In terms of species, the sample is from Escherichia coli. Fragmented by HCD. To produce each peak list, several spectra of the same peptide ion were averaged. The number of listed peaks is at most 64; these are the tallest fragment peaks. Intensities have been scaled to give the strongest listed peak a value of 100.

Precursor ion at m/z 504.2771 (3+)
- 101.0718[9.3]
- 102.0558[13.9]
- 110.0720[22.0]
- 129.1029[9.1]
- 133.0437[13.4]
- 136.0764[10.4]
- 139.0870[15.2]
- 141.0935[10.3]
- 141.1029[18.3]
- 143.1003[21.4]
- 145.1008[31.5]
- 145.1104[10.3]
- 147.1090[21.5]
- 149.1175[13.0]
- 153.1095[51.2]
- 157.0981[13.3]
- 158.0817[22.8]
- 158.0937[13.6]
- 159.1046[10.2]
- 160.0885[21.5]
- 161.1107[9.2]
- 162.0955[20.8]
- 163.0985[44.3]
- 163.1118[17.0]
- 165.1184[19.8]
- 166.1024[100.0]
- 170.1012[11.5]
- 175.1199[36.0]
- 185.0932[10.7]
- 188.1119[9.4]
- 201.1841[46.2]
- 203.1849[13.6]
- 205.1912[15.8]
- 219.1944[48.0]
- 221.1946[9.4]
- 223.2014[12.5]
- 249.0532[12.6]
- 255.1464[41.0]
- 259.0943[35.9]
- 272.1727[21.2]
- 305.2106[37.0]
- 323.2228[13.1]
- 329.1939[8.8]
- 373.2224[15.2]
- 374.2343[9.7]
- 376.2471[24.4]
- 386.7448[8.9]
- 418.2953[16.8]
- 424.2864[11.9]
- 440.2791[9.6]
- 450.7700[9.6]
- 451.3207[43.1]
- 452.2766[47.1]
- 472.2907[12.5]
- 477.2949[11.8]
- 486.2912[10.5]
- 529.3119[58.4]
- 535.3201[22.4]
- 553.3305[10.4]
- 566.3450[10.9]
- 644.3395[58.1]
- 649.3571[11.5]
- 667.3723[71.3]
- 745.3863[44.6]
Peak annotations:
y1: 175.1199
y2: 272.1727
y3: 373.2224
y4: 472.2907
y5: 529.3119
y6: 644.3395
y7: 745.3863
b2: 553.3305
b3: 667.3723
y1-NH3: 158.0937
y2-NH3: 255.1464
b2-H2O: 535.3201
a1: 424.2864
tag ion: 305.2106
Candidates:
1. (itraq8)-FTNVTN(deam)GVTPR (0.99)
Molecular formula: C59[13C]7H107N18[15N]O21 | Theoretical neutral mass: 1509.8094 Da | Protein: Glycogen phosphorylase (glgP, P0AC86) | Residues: 461-471 | Protein's organism: Escherichia coli